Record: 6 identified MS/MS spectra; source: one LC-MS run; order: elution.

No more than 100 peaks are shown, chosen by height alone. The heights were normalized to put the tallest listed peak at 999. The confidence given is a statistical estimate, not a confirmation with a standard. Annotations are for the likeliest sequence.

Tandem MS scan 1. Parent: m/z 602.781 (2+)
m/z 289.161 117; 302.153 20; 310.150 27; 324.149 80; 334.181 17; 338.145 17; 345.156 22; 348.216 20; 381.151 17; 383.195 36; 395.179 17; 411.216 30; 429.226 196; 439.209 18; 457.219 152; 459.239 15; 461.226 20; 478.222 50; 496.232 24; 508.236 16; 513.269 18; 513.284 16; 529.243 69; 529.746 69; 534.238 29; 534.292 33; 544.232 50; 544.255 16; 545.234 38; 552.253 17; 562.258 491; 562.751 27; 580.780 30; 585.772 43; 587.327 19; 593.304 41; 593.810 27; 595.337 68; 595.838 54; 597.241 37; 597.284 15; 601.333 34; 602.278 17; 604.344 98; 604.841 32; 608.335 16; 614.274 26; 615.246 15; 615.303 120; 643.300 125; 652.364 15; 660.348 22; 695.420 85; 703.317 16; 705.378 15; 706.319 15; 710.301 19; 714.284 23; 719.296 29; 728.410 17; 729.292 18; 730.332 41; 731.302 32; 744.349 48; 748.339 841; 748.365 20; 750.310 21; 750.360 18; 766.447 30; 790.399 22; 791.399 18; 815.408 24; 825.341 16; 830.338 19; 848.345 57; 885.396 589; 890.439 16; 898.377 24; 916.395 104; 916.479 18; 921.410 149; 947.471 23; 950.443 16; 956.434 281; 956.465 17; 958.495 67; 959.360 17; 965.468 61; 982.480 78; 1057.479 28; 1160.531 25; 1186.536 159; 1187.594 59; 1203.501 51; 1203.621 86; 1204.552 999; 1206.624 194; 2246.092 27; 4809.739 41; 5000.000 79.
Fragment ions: 289.161 y2, 302.153 b3-H2O, 310.150 internal-TAH, 345.156 internal-WTG, 429.226 a4, 439.209 b4-H2O, 457.219 b4, 496.232 internal-TAHW, 529.243 y9^2, 529.746 y9^2 M+1, 562.258 y5, 615.303 a5, 643.300 b5, 730.332 y6-H2O, 744.349 b6, 748.339 y6, 885.396 y7, 898.377 b8-H2O, 916.395 b8, 956.434 y8, 1057.479 y9, 1204.552 precursor
Match: FTAHWTGDNR (0.99)

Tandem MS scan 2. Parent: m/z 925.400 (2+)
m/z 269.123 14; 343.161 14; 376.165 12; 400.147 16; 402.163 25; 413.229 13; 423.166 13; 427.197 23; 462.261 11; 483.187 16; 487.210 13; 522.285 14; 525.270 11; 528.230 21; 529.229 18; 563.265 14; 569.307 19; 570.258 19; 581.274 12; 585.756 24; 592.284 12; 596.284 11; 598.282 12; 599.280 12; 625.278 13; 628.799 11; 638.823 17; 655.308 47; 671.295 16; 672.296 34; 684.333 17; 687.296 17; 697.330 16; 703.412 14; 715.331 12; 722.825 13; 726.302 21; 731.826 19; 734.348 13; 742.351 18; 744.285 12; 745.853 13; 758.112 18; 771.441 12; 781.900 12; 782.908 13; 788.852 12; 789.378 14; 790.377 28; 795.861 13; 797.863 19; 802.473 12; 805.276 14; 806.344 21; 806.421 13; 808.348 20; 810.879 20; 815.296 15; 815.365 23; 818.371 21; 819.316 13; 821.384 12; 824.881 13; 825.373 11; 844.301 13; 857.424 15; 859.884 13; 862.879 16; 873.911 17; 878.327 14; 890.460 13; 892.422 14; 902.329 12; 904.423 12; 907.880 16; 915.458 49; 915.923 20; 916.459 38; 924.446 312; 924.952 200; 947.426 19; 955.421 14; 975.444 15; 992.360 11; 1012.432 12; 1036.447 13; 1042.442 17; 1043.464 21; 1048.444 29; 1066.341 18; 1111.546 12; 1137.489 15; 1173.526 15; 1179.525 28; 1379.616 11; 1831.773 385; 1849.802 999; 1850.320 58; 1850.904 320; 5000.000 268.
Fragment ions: 423.166 b3, 655.308 y5, 671.295 b5, 795.861 y12^2, 808.348 b6, 818.371 y6, 955.421 y7, 1042.442 y8, 1179.525 y9, 1849.802 precursor
Match: QMYTFHSHYYTSER (0.90)

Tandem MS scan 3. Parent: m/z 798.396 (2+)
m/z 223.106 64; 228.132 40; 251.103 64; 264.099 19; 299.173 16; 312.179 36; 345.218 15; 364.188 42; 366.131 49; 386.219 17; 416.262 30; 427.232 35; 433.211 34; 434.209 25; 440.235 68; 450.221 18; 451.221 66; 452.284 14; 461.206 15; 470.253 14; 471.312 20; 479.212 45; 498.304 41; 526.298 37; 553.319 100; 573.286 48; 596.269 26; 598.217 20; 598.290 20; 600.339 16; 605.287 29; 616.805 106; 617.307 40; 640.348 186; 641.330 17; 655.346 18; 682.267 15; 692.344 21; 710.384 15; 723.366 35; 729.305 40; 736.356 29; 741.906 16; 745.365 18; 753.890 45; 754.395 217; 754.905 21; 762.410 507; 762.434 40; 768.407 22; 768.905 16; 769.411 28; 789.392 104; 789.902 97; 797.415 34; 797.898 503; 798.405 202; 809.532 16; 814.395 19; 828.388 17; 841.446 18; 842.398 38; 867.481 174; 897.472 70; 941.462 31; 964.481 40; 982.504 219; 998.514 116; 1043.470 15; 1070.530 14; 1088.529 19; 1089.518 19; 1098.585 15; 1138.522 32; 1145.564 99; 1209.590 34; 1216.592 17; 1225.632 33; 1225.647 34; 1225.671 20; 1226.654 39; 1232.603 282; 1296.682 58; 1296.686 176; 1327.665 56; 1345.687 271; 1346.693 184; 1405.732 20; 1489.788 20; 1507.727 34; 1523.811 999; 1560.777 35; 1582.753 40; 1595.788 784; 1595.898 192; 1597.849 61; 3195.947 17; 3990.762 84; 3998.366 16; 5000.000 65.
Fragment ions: 223.106 a2, 251.103 b2, 312.179 y2, 364.188 b3, 366.131 internal-SYD, 433.211 b4-H2O, 440.235 y3, 451.221 b4, 479.212 internal-ISYD, 553.319 y4, 573.286 y9^2, 596.269 b5-H2O, 616.805 y10^2, 617.307 y10^2 M+1, 640.348 y5, 729.305 b6, 754.395 y6, 789.392 precursor-H2O^2, 814.395 a7, 842.398 b7, 867.481 y7, 964.481 y8-H2O, 982.504 y8, 1043.470 b9, 1138.522 b10-H2O, 1145.564 y9, 1232.603 y10, 1327.665 y11-H2O, 1345.687 y11, 1346.693 y11 M+1, 1595.788 precursor
Match: SYISYDLNSIQHR (0.99)

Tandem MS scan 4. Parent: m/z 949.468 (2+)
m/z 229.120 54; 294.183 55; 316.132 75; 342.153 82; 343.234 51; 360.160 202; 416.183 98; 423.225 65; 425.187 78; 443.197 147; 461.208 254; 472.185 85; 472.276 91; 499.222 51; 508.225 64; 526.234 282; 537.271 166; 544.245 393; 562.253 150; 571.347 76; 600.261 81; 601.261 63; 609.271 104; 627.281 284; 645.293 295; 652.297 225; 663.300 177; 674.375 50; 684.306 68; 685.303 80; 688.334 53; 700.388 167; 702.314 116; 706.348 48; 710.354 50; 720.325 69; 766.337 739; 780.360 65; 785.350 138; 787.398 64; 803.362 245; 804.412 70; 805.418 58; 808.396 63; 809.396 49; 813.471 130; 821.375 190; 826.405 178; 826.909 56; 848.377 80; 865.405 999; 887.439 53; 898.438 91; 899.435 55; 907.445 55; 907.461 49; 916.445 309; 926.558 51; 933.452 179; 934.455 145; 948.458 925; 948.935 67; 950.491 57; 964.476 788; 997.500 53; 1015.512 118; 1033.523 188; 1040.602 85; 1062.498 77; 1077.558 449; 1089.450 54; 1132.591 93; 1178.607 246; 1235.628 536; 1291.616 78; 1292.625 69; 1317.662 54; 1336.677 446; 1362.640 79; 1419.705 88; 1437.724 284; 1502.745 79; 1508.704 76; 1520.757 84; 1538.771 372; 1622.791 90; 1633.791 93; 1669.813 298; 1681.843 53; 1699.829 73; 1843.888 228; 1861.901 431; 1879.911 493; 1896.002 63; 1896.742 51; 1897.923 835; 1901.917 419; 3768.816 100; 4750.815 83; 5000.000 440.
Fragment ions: 780.360 y7, 933.452 b8-NH3, 934.455 b8-NH3 M+1, 1062.498 y10, 1291.616 y12, 1292.625 y12 M+1, 1362.640 y13, 1622.791 y15, 1897.923 precursor
Match: FQLFATQNPAGEQYAGR (0.90)

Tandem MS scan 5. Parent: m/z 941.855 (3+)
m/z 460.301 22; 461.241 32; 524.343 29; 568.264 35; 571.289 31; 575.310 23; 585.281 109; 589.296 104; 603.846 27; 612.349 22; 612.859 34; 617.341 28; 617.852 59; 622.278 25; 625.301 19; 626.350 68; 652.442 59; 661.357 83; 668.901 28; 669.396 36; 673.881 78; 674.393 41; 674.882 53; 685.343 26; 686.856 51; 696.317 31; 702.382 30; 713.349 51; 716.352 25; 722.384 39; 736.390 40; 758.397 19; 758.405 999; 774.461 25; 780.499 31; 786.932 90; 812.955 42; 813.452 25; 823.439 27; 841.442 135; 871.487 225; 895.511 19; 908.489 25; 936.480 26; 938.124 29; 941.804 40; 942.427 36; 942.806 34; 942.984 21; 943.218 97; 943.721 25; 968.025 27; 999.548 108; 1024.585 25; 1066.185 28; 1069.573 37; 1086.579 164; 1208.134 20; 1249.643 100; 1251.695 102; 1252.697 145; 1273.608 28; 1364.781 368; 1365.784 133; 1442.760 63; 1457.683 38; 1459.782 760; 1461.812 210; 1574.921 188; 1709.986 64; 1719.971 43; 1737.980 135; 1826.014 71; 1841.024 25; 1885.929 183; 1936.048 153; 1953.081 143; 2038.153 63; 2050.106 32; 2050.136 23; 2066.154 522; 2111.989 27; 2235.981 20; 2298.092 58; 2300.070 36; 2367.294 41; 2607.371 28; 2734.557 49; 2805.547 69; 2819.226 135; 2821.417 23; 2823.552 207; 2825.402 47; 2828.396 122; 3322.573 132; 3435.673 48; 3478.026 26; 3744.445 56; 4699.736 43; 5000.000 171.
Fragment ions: 461.241 b9-NH3^2, 524.343 internal-PLSIL, 568.264 b5-NH3, 589.296 internal-PIYSQ, 617.341 b12-H2O^2, 626.350 b12^2, 661.357 y6, 696.317 b7-NH3, 702.382 internal-PIYSQL, 713.349 b7, 758.405 y7, 786.932 y14^2, 813.452 a8, 823.439 b8-H2O, 841.442 b8, 871.487 y8, 968.025 b18-H2O^2, 999.548 y9, 1024.585 b19-H2O^2, 1086.579 y10, 1249.643 y11, 1251.695 b12, 1252.697 b12 M+1, 1364.781 b13, 1365.784 b13 M+1, 1442.760 y13-NH3, 1459.782 y13, 1574.921 b15, 1709.986 a16, 1719.971 b16-H2O, 1737.980 b16, 1936.048 b18-NH3, 1953.081 b18, 2038.153 a19, 2066.154 b19, 2823.552 precursor
Match: LNDLEGAKPLSILPIYSQLPSDLQAK (0.90)

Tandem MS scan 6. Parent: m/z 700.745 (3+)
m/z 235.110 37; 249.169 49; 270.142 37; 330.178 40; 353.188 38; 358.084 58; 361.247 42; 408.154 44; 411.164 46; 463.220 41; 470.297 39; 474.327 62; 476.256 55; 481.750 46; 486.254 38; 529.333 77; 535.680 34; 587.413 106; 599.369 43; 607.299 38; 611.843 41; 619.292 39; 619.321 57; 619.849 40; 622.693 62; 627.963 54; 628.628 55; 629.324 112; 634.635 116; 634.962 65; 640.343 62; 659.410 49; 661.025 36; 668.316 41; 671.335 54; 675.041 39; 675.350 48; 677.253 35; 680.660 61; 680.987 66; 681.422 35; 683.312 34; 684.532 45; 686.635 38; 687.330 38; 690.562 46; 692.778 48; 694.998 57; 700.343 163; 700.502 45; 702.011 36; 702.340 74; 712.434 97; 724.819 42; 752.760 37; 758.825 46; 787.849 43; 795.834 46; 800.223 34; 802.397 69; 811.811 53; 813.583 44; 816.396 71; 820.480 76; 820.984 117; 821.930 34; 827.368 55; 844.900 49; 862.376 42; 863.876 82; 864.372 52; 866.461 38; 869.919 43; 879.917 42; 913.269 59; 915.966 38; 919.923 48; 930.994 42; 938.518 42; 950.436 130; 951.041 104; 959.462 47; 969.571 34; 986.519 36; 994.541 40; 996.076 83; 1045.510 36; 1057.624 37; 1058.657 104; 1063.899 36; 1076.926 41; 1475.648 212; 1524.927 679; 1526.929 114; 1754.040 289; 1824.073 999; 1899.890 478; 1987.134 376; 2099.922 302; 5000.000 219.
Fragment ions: 330.178 b3-H2O, 361.247 y3, 463.220 internal-YALD, 474.327 y4, 486.254 internal-ELKD, 529.333 y9^2, 587.413 y5, 802.397 b7, 813.583 y7, 820.480 y14^2, 820.984 y14^2 M+1, 1524.927 y13, 1824.073 y16, 1987.134 y17
Match: LYALDPELKDELILIITK (0.99)

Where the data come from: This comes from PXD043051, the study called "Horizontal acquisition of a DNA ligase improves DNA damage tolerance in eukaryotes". The sample under study is from Adineta vaga. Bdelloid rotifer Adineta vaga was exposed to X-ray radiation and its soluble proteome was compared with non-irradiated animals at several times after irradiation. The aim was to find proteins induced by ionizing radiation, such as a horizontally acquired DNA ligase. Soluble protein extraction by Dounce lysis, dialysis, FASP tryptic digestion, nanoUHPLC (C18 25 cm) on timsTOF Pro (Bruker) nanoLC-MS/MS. Peptides were generated by digestion with trypsin. Which instrument? timsTOF Pro.